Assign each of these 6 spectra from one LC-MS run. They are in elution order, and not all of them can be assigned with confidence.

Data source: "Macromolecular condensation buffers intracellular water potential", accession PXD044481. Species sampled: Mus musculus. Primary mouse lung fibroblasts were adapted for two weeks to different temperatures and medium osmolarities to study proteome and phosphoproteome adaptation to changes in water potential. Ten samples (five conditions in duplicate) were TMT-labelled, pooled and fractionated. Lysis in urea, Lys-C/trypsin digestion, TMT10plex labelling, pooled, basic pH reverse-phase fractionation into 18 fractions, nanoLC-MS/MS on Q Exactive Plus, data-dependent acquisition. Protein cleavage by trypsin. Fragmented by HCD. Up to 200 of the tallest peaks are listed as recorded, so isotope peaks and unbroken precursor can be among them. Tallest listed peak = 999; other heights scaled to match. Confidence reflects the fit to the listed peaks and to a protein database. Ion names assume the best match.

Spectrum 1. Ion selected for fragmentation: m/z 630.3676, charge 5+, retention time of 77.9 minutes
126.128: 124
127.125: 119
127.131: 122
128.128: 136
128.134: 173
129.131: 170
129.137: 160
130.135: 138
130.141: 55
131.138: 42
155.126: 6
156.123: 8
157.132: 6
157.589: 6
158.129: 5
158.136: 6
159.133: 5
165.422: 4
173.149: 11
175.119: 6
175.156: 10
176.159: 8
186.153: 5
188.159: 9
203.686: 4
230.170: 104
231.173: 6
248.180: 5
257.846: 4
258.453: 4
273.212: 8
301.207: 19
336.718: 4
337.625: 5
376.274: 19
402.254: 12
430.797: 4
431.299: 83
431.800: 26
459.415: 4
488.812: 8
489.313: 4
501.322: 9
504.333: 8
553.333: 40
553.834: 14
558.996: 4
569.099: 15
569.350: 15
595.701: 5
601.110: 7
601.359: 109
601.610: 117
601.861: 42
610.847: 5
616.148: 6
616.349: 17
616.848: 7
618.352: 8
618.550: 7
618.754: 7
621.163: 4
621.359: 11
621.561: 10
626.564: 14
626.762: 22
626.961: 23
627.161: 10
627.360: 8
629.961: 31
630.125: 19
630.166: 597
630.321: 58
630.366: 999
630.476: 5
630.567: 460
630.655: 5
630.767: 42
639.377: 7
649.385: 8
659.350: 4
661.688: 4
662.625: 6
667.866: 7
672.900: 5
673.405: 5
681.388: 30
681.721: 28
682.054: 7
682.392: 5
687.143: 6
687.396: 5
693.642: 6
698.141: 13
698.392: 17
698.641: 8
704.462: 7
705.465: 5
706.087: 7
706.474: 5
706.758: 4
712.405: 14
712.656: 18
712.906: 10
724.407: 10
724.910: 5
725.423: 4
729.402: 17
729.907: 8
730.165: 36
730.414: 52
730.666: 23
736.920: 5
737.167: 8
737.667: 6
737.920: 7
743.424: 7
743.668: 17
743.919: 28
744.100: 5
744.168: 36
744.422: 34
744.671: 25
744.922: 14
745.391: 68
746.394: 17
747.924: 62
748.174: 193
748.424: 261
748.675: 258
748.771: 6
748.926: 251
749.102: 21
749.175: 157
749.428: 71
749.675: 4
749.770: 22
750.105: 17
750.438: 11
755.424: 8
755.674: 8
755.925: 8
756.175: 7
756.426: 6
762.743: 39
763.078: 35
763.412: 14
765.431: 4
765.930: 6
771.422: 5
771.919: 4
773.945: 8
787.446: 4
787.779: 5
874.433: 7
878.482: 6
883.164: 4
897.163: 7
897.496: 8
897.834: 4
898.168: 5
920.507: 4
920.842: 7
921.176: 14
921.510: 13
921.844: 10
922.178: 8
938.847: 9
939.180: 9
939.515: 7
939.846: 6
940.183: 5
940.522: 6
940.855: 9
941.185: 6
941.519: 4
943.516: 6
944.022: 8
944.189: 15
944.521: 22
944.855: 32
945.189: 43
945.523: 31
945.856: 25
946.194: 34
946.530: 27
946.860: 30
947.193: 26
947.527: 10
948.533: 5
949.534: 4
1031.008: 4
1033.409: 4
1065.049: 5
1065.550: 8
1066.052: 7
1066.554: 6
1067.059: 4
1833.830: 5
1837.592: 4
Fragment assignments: none
Leading candidate: none found

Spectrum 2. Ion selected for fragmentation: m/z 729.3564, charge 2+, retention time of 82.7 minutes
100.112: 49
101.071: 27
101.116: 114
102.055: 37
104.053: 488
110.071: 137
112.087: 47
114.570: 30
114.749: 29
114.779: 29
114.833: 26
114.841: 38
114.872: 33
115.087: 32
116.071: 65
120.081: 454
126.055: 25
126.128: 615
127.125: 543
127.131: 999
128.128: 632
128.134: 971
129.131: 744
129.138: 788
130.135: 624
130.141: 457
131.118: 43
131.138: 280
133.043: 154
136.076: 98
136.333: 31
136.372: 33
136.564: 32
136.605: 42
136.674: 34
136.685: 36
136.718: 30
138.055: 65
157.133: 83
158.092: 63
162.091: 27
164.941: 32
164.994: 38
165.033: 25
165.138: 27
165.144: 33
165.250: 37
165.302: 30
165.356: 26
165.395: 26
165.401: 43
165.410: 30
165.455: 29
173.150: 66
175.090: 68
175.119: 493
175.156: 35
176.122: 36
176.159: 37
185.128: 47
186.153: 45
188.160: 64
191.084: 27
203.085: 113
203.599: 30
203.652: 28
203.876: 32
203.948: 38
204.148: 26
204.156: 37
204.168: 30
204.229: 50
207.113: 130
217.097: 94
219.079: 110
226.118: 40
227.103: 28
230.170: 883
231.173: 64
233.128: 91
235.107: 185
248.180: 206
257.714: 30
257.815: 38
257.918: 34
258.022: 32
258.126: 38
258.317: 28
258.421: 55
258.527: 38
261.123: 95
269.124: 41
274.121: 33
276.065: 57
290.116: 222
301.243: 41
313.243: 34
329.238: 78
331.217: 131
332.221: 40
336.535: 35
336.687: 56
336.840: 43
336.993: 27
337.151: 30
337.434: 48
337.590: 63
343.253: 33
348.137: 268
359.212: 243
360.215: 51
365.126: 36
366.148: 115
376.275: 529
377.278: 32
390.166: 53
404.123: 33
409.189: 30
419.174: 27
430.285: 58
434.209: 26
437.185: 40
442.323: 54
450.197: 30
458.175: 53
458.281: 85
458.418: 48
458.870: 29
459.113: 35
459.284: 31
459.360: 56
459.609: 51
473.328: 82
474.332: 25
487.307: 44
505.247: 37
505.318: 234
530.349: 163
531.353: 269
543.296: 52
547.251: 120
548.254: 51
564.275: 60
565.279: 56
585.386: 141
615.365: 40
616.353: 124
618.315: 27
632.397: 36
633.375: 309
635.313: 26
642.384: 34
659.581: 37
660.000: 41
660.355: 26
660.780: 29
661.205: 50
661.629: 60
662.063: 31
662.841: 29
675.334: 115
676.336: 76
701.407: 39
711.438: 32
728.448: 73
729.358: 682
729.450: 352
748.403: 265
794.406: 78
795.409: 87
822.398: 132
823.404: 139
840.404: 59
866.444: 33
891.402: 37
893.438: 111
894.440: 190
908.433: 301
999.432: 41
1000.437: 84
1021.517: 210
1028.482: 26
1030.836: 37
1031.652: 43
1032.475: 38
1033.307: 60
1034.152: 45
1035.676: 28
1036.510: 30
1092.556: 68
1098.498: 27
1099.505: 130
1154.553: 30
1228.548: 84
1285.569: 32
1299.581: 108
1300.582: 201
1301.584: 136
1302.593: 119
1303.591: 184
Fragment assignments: 376.275 (y1) | 505.318 (y2) | 633.375 (y3) | 748.403 (y4) | 908.433 (y5) | 1021.517 (y6) | 1092.556 (y7) | 235.107 (b2) | 366.148 (b3) | 437.185 (b4) | 487.307 (y2-H2O) | 615.365 (y3-H2O) | 616.353 (y3-NH3) | 891.402 (y5-NH3) | 217.097 (b2-H2O) | 348.137 (b3-H2O) | 419.174 (b4-H2O) | 207.113 (a2) | 409.189 (a4) | 290.116 (internal SMA) | 404.123 (internal C[Carbamidomethyl]DQ) | 101.071 (imm Q) | 102.055 (imm E) | 104.053 (imm M) | 120.081 (imm F) | 133.043 (imm C(cam)) | 230.170 (whole tag) | 126.128 (reporter ion) | 127.125 (reporter ion) | 127.131 (reporter ion) | 128.128 (reporter ion) | 128.134 (reporter ion) | 129.131 (reporter ion) | 129.138 (reporter ion) | 130.135 (reporter ion) | 130.141 (reporter ion) | 131.138 (reporter ion) | 231.173 (whole tag iso1) | 377.278 (y1 iso1)
Leading candidate: FSMALC[Carbamidomethyl]DQEK[TMT6plex]
Probability: 90%
Order not fixed by the main ion series: F1-S2

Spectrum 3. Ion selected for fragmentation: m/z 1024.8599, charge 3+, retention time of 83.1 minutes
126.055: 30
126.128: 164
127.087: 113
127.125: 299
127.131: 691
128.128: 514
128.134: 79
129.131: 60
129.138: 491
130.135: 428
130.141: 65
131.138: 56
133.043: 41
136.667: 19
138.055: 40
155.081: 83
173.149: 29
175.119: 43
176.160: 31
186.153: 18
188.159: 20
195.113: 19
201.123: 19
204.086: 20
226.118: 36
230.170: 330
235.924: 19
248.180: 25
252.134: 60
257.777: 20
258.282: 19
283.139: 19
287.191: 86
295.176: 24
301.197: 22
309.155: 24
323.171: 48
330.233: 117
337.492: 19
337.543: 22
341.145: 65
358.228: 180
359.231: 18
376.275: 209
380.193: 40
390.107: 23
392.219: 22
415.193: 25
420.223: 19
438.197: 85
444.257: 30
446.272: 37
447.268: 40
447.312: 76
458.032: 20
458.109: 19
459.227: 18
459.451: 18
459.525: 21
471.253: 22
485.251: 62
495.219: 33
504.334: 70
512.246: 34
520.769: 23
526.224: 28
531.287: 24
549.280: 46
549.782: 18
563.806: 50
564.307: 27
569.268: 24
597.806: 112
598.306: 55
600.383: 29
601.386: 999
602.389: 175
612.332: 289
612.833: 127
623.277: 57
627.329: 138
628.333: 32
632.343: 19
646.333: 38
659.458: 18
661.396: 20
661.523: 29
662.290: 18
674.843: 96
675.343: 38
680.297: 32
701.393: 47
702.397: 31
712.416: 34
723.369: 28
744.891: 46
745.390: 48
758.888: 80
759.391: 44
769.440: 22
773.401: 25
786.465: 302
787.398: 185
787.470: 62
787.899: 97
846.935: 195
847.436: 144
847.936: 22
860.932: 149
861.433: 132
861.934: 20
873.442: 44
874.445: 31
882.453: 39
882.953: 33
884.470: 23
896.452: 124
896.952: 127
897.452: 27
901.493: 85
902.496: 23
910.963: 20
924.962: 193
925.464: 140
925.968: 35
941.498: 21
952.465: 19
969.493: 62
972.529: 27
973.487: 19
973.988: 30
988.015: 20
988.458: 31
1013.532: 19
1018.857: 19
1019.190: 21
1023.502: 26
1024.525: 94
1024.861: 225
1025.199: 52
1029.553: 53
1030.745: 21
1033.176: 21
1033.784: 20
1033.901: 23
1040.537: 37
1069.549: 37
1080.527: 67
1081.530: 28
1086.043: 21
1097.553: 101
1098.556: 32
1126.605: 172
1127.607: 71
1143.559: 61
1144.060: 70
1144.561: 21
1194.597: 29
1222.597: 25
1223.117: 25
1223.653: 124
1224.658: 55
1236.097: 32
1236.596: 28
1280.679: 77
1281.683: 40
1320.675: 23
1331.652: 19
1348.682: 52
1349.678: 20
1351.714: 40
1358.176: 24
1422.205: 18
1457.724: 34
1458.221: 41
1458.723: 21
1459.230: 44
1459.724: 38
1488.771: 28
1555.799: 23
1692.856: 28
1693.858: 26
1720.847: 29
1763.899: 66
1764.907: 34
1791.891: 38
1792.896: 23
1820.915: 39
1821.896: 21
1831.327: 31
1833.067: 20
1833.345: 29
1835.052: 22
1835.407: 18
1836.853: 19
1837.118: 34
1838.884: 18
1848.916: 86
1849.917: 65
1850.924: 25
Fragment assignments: 376.275 (y1) | 447.312 (y2) | 504.334 (y3) | 601.386 (y4) | 301.197 (y4++) | 786.465 (y6) | 901.493 (y7) | 972.529 (y8) | 1029.553 (y9) | 1126.605 (y10) | 563.806 (y10++) | 1223.653 (y11) | 612.332 (y11++) | 1280.679 (y12) | 1351.714 (y13) | 1555.799 (y15) | 988.015 (y20++) | 1223.117 (y25++) | 287.191 (b1) | 358.228 (b2) | 627.329 (b5) | 392.219 (b6++) | 969.493 (b8) | 485.251 (b8++) | 1040.537 (b9) | 520.769 (b9++) | 1097.553 (b10) | 549.280 (b10++) | 1194.597 (b11) | 597.806 (b11++) | 646.333 (b12++) | 1348.682 (b13) | 674.843 (b13++) | 723.369 (b14++) | 758.888 (b15++) | 787.398 (b16++) | 1720.847 (b17) | 860.932 (b17++) | 1791.891 (b18) | 896.452 (b18++) | 1848.916 (b19) | 924.962 (b19++) | 973.487 (b20++) | 1086.043 (b23++) | 1143.559 (b24++) | 1236.097 (b26++) | 712.416 (y5-NH3) | 769.440 (y6-NH3) | 884.470 (y7-NH3) | 1763.899 (y18-NH3) | 882.453 (y18-NH3++) | 952.465 (b8-NH3) | 1080.527 (b10-NH3) | 1331.652 (b13-NH3) | 330.233 (a2) | 941.498 (a8) | 1692.856 (a17) | 1820.915 (a19) | 1018.857 (parent-NH3+++) | 1024.525 (parent+++) | 127.087 (internal PG-CO) | 155.081 (internal PG) | 195.113 (internal PP) | 226.118 (internal QP) | 252.134 (internal GPP) | 283.139 (internal GQP) | 309.155 (internal GPPG) | 323.171 (internal AGPP) | 341.145 (internal APGD) | 380.193 (internal PGPAG) | 420.223 (internal PPGPA) | 438.197 (internal PPGAD) | 495.219 (internal PPGADG) | 526.224 (internal PGADGQ) | 230.170 (whole tag) | 126.128 (reporter ion) | 127.125 (reporter ion) | 127.131 (reporter ion) | 128.128 (reporter ion) | 128.134 (reporter ion) | 129.131 (reporter ion) | 129.138 (reporter ion) | 130.135 (reporter ion) | 130.141 (reporter ion) | 131.138 (reporter ion) | 359.231 (b2 iso1) | 549.782 (b10++ iso1) | 564.307 (y10++ iso1) | 598.306 (b11++ iso1) | 602.389 (y4 iso1) | 612.833 (y11++ iso1) | 628.333 (b5 iso1) | 675.343 (b13++ iso1) | 759.391 (b15++ iso1) | 787.470 (y6 iso1) | 787.899 (b16++ iso1) | 861.433 (b17++ iso1) | 861.934 (b17++ iso2) | 882.953 (y18-NH3++ iso1) | 896.952 (b18++ iso1) | 897.452 (b18++ iso2) | 902.496 (y7 iso1) | 925.464 (b19++ iso1) | 925.968 (b19++ iso2) | 973.988 (b20++ iso1) | 1019.190 (parent-NH3+++ iso1) | 1024.861 (parent+++ iso1) | 1025.199 (parent+++ iso2) | 1081.530 (b10-NH3 iso1) | 1098.556 (b10 iso1) | 1127.607 (y10 iso1) | 1144.060 (b24++ iso1) | 1144.561 (b24++ iso2) | 1224.658 (y11 iso1) | 1236.596 (b26++ iso1) | 1281.683 (y12 iso1) | 1349.678 (b13 iso1) | 1693.858 (a17 iso1) | 1764.907 (y18-NH3 iso1) | 1792.896 (b18 iso1) | 1849.917 (b19 iso1) | 1850.924 (b19 iso2)
Leading candidate: [TMT6plex]-GAPGDRGEAGPPGPAGFAGPPGADGQPGAK[TMT6plex] isolated at M+1
Probability: 99%
Order not fixed by the main ion series: P3-D5, G7-E8, G25-Q26

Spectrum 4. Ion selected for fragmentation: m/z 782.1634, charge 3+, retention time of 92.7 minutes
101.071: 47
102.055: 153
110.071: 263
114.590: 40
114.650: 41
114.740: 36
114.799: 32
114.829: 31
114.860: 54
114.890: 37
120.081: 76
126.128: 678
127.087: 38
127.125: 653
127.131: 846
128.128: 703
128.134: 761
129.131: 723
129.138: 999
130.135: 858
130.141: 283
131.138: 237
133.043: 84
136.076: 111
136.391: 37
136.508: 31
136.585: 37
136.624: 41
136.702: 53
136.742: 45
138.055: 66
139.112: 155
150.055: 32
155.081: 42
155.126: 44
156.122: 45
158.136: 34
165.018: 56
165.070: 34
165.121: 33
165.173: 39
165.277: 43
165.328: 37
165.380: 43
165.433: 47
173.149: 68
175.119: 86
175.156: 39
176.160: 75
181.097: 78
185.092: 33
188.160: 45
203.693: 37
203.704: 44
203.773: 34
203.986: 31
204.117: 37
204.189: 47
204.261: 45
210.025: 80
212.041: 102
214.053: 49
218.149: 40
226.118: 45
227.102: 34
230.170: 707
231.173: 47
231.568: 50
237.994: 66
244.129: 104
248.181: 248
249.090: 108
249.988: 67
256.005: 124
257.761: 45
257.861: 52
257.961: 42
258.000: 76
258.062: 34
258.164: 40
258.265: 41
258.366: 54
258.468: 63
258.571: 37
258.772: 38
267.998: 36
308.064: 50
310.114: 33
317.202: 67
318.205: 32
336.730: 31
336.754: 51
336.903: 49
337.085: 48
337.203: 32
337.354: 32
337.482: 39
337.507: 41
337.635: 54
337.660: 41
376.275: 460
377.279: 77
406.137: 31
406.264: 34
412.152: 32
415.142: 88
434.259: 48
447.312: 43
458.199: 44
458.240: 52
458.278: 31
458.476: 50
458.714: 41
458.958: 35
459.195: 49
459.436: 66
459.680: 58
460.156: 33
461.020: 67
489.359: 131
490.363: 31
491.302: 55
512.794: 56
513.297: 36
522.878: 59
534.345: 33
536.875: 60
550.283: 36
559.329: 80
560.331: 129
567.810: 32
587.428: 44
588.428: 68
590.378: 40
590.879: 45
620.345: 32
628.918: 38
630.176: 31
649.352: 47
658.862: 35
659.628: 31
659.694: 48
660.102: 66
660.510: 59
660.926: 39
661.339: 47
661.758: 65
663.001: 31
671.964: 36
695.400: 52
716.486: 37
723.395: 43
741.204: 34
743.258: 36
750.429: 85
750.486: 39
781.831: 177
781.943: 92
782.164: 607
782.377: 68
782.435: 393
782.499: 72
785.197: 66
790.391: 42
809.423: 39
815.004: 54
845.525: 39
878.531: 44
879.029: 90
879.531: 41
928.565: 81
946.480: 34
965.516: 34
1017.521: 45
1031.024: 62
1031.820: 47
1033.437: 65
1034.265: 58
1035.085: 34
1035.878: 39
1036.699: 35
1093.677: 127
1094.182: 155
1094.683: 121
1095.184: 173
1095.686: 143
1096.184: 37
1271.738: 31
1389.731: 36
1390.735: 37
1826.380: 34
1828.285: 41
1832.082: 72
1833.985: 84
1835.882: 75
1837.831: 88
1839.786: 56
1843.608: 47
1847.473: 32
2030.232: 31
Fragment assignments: 376.275 (y1) | 489.359 (y2) | 588.428 (y3) | 716.486 (y4) | 845.525 (y5) | 1271.738 (y9) | 815.004 (y10++) | 879.029 (y11++) | 587.428 (b1) | 536.875 (b3++) | 628.918 (b5++) | 878.531 (b9++) | 781.831 (parent+++) | 101.071 (imm Q) | 102.055 (imm E) | 230.170 (whole tag) | 126.128 (reporter ion) | 127.125 (reporter ion) | 127.131 (reporter ion) | 128.128 (reporter ion) | 128.134 (reporter ion) | 129.131 (reporter ion) | 129.138 (reporter ion) | 130.135 (reporter ion) | 130.141 (reporter ion) | 131.138 (reporter ion) | 231.173 (whole tag iso1) | 377.279 (y1 iso1) | 490.363 (y2 iso1) | 782.164 (parent+++ iso1) | 782.499 (parent+++ iso2) | 879.531 (y11++ iso1)
Leading candidate: [TMT6plex]-K[TMT6plex]QK[TMT6plex]PSLEEQVIK[TMT6plex] isolated at M+1
Probability: 75%

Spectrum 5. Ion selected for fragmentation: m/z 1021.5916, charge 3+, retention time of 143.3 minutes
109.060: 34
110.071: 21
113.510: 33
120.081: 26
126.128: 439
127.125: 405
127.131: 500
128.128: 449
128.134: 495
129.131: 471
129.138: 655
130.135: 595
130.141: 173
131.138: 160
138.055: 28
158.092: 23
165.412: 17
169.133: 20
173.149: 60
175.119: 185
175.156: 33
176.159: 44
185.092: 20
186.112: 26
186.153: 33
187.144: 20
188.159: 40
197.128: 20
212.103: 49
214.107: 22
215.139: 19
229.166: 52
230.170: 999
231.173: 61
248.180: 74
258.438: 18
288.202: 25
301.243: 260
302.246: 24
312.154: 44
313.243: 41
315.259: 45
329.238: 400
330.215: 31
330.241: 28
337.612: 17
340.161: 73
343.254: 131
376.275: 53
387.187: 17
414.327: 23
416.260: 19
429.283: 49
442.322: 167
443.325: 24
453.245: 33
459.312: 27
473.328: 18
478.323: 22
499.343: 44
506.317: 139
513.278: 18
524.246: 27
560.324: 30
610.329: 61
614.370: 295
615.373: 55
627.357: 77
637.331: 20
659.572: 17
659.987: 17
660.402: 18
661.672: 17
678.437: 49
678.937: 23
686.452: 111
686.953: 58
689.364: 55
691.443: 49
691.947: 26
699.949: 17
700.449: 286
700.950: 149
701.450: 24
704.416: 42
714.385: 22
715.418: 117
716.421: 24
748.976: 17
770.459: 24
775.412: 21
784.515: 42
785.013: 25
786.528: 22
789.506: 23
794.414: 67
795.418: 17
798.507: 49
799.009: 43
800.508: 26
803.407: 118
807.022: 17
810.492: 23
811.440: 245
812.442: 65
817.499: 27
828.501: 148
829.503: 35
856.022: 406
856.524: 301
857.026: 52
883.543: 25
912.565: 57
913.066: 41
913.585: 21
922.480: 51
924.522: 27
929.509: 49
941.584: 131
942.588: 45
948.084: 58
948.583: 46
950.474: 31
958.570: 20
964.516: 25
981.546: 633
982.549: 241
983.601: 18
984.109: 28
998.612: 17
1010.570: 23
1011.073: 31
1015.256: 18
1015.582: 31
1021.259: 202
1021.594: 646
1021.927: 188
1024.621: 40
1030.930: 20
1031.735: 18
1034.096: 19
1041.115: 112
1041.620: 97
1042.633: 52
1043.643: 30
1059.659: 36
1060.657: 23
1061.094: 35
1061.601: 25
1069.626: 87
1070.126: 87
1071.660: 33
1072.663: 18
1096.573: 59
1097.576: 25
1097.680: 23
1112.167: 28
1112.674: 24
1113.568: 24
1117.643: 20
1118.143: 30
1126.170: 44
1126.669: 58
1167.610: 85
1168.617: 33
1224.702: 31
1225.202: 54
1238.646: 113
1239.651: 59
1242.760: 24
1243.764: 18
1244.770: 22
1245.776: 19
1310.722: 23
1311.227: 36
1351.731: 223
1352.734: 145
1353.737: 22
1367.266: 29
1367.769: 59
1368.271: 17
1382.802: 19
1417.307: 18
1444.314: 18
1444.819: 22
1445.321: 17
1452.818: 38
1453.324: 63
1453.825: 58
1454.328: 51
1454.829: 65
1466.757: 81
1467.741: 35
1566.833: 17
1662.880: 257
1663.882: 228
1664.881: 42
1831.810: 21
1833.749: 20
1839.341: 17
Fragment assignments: 175.119 (y1) | 288.202 (y2) | 416.260 (y3) | 627.357 (y5) | 714.385 (y6) | 811.440 (y7) | 924.522 (y8) | 981.546 (y9) | 1096.573 (y10) | 1167.610 (y11) | 1238.646 (y12) | 1351.731 (y13) | 1466.757 (y14) | 1662.880 (y16) | 1010.570 (y17++) | 1061.094 (y18++) | 1117.643 (y19++) | 1224.702 (y21++) | 1310.722 (y23++) | 1367.266 (y24++) | 329.238 (b1) | 442.322 (b2) | 499.343 (b3) | 614.370 (b4) | 715.418 (b5) | 828.501 (b6) | 941.584 (b7) | 700.449 (b9++) | 748.976 (b10++) | 798.507 (b11++) | 856.022 (b12++) | 912.565 (b13++) | 948.084 (b14++) | 983.601 (b15++) | 1041.115 (b16++) | 1069.626 (b17++) | 1126.170 (b18++) | 158.092 (y1-NH3) | 513.278 (y4-NH3) | 610.329 (y5-NH3) | 794.414 (y7-NH3) | 964.516 (y9-NH3) | 810.492 (b6-H2O) | 1024.621 (b8-H2O) | 691.443 (b9-H2O++) | 789.506 (b11-H2O++) | 301.243 (a1) | 414.327 (a2) | 800.508 (a6) | 913.585 (a7) | 1015.256 (parent-H2O+++) | 1021.259 (parent+++) | 169.133 (internal PV-CO) | 185.092 (internal PS) | 187.144 (internal TL-CO) | 197.128 (internal PV) | 212.103 (internal PN) | 215.139 (internal TL) | 312.154 (internal PVD) | 340.161 (internal PNQ) | 387.187 (internal LGDT) | 453.245 (internal PNQL) | 459.312 (internal TK[TMT6plex]) | 524.246 (internal PSPNQ) | 637.331 (internal PSPNQL) | 230.170 (whole tag) | 126.128 (reporter ion) | 127.125 (reporter ion) | 127.131 (reporter ion) | 128.128 (reporter ion) | 128.134 (reporter ion) | 129.131 (reporter ion) | 129.138 (reporter ion) | 130.135 (reporter ion) | 130.141 (reporter ion) | 131.138 (reporter ion) | 231.173 (whole tag iso1) | 302.246 (a1 iso1) | 330.241 (b1 iso1) | 443.325 (b2 iso1) | 615.373 (b4 iso1) | 691.947 (b9-H2O++ iso1) | 700.950 (b9++ iso1) | 701.450 (b9++ iso2) | 716.421 (b5 iso1) | 795.418 (y7-NH3 iso1) | 799.009 (b11++ iso1) | 812.442 (y7 iso1) | 829.503 (b6 iso1) | 856.524 (b12++ iso1) | 857.026 (b12++ iso2) | 913.066 (b13++ iso1) | 942.588 (b7 iso1) | 948.583 (b14++ iso1) | 982.549 (y9 iso1) | 984.109 (b15++ iso1) | 1011.073 (y17++ iso1) | 1015.582 (parent-H2O+++ iso1) | 1021.594 (parent+++ iso1) | 1021.927 (parent+++ iso2) | 1041.620 (b16++ iso1) | 1061.601 (y18++ iso1) | 1070.126 (b17++ iso1) | 1097.576 (y10 iso1) | 1118.143 (y19++ iso1) | 1126.669 (b18++ iso1) | 1168.617 (y11 iso1) | 1225.202 (y21++ iso1) | 1239.651 (y12 iso1) | 1311.227 (y23++ iso1) | 1352.734 (y13 iso1) | 1353.737 (y13 iso2) | 1367.769 (y24++ iso1) | 1368.271 (y24++ iso2) | 1663.882 (y16 iso1) | 1664.881 (y16 iso2)
Leading candidate: [TMT6plex]-VLGDTLLTK[TMT6plex]PVDIAADGLPSPNQLR isolated at M+1
Probability: 99%
Order not fixed by the main ion series: P21-N22

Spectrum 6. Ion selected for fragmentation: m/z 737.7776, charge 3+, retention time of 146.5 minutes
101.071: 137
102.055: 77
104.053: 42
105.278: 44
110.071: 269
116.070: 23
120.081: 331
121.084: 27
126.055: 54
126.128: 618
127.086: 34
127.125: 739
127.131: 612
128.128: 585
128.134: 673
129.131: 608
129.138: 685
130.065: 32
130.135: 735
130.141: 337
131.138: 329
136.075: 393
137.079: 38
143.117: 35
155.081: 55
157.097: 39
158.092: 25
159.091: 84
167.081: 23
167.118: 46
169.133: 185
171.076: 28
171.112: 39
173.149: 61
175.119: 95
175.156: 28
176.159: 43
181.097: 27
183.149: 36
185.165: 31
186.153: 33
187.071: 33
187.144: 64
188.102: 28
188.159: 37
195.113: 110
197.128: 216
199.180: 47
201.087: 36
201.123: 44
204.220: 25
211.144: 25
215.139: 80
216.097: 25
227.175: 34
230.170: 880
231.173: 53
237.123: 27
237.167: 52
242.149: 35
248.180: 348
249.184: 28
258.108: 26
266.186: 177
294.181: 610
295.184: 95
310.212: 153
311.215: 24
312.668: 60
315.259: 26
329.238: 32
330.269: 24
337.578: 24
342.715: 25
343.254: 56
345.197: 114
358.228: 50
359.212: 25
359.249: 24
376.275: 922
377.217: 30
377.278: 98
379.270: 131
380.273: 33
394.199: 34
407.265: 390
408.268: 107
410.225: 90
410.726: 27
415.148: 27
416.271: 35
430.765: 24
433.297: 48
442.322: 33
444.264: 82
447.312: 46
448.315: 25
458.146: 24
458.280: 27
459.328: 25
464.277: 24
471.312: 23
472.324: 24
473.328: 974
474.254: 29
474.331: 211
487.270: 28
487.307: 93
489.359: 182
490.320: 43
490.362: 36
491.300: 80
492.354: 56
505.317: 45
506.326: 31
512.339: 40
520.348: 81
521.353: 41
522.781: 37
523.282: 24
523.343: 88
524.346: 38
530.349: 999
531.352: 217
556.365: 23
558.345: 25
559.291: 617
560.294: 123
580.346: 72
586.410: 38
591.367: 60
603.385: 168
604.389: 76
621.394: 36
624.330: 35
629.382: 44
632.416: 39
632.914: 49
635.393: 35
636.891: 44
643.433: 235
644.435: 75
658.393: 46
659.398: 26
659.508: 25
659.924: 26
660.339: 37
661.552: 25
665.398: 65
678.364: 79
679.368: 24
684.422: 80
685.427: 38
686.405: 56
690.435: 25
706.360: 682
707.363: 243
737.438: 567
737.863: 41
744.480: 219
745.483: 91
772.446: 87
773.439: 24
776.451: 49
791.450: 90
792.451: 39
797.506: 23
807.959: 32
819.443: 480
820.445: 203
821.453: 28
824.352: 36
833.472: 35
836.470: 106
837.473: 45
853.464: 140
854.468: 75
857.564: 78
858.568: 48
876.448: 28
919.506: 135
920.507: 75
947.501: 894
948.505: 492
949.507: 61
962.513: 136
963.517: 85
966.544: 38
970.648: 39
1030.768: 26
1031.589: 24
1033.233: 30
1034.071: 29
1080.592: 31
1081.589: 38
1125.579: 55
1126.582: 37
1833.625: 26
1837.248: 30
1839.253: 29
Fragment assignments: 376.275 (y1) | 473.328 (y2) | 237.167 (y2++) | 530.349 (y3) | 643.433 (y4) | 744.480 (y5) | 857.564 (y6) | 970.648 (y7) | 632.416 (y10++) | 345.197 (b1) | 444.264 (b2) | 559.291 (b3) | 706.360 (b4) | 819.443 (b5) | 947.501 (b6) | 359.249 (y1-NH3) | 512.339 (y3-H2O) | 416.271 (a2) | 678.364 (a4) | 791.450 (a5) | 919.506 (a6) | 737.438 (parent+++) | 127.086 (internal GP-CO) | 143.117 (internal LG-CO) | 155.081 (internal GP) | 167.118 (internal PP-CO) | 169.133 (internal PV-CO) | 171.112 (internal LG) | 187.144 (internal LT-CO) | 195.113 (internal PP) | 197.128 (internal PV) | 199.180 (internal LL-CO) | 215.139 (internal LT) | 227.175 (internal LL) | 242.149 (internal IQ) | 294.181 (internal PPV) | 310.212 (internal PVL) | 407.265 (internal PPVL) | 520.348 (internal PPVLL) | 524.346 (internal PVLLT) | 621.394 (internal PPVLLT) | 101.071 (imm Q) | 120.081 (imm F) | 230.170 (whole tag) | 126.128 (reporter ion) | 127.125 (reporter ion) | 127.131 (reporter ion) | 128.128 (reporter ion) | 128.134 (reporter ion) | 129.131 (reporter ion) | 129.138 (reporter ion) | 130.135 (reporter ion) | 130.141 (reporter ion) | 131.138 (reporter ion) | 121.084 (imm F iso1) | 231.173 (whole tag iso1) | 295.184 (internal PPV iso1) | 311.215 (internal PVL iso1) | 377.278 (y1 iso1) | 408.268 (internal PPVL iso1) | 474.331 (y2 iso1) | 521.353 (internal PPVLL iso1) | 531.352 (y3 iso1) | 560.294 (b3 iso1) | 632.914 (y10++ iso1) | 644.435 (y4 iso1) | 679.368 (a4 iso1) | 707.363 (b4 iso1) | 745.483 (y5 iso1) | 792.451 (a5 iso1) | 820.445 (b5 iso1) | 821.453 (b5 iso2) | 858.568 (y6 iso1) | 920.507 (a6 iso1) | 948.505 (b6 iso1) | 949.507 (b6 iso2)
Leading candidate: [TMT6plex]-DVDFIQPPVLLTLGPK[TMT6plex] isolated at M+1
Probability: 99%
Order not fixed by the main ion series: P7-V9